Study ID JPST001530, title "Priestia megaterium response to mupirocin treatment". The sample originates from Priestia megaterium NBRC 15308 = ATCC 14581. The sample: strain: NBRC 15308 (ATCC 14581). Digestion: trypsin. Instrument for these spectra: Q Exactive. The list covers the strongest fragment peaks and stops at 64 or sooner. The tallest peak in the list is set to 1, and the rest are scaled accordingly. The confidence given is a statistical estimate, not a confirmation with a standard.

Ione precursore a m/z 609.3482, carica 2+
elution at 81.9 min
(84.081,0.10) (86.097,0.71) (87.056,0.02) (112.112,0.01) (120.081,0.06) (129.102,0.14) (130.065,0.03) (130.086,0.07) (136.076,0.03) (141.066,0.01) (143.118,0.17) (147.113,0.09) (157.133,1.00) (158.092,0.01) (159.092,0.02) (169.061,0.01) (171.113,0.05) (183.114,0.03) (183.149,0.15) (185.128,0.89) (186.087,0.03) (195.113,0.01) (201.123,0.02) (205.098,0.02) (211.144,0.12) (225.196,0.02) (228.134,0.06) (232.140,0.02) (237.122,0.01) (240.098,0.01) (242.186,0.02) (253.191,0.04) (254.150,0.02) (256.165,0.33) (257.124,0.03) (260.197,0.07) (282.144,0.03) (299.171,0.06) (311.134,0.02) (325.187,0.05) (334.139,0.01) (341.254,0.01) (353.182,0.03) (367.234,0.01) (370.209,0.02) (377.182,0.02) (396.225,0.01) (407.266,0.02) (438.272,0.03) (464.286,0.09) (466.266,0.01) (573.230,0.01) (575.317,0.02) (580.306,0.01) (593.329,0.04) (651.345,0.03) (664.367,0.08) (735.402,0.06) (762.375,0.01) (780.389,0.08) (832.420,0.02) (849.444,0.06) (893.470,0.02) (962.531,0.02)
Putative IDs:
- ALALNAAEGFLK: 0.99
Elemental formula: C56H92N14O16 | Calculated mass: 1216.6816 Da | Explained intensity: 78% | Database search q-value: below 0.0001 | Protein match: Dihydrolipoyl dehydrogenase (lpdA, A0A0B6AH20) | Location: 389-400 | Taxon: Priestia megaterium
Peak identities:
| m/z | ion |
|---|---|
| 84.08 | imm K-NH3 |
| 86.10 | imm L/I |
| 87.06 | imm N |
| 120.08 | imm F |
| 129.10 | y1-H2O |
| 130.09 | y1-NH3 |
| 147.11 | y1 |
| 157.13 | a2 |
| 158.09 | internal-NA-CO |
| 185.13 | b2 |
| 186.09 | internal-NA |
| 205.10 | internal-GF |
| 228.13 | internal-LN |
| 242.19 | y2-H2O |
| 256.17 | b3 |
| 257.12 | internal-NAA |
| 260.20 | y2 |
| 299.17 | internal-ALN |
| 334.14 | internal-EGF |
| 370.21 | internal-ALNA |
| 407.27 | y3 |
| 464.29 | y4 |
| 466.27 | b5-NH3 |
| 575.32 | y5-H2O |
| 593.33 | y5 |
| 664.37 | y6 |
| 735.40 | y7 |
| 832.42 | y8-NH3 |
| 849.44 | y8 |
| 962.53 | y9 |